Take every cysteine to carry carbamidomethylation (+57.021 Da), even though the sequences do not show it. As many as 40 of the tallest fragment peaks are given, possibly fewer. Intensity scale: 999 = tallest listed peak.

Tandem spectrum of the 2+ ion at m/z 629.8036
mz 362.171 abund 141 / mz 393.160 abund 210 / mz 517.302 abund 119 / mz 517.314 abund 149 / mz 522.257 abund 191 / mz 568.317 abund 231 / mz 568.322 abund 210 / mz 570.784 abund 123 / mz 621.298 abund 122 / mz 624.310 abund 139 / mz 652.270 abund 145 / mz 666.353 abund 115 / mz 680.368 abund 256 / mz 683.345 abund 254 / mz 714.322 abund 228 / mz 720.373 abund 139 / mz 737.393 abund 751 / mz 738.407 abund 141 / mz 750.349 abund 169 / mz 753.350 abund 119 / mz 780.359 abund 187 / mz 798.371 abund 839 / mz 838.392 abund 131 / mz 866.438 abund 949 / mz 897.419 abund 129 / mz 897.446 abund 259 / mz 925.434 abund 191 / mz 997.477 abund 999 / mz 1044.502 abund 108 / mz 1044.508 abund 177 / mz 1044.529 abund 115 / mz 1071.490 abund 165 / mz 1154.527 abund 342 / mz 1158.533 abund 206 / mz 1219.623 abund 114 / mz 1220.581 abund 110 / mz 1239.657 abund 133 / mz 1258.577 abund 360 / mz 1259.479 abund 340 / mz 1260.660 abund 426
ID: NFMEGYQTLR, 99%
Molecular formula: C55H83N15O17S | Precursor error: +9.1 ppm | Explained intensity: 34% | Observed mass: 1257.593 Da | Order taken from the database: N1-F2, Q7-R10
Fragment matches:
- 517.31: y4
- 680.37: y5
- 737.39: y6
- 866.44: y7
- 997.48: y8
- 393.16: b3
- 720.37: y6-NH3

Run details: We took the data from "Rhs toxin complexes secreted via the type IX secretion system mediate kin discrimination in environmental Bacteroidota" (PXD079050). The analysed material came from Chryseobacterium nematophagum. The sample: material: culture supernatant (secreted proteins); time: overnight culture; extract: TCA precipitation. Digestion protease: trypsin. Run on timsTOF HT.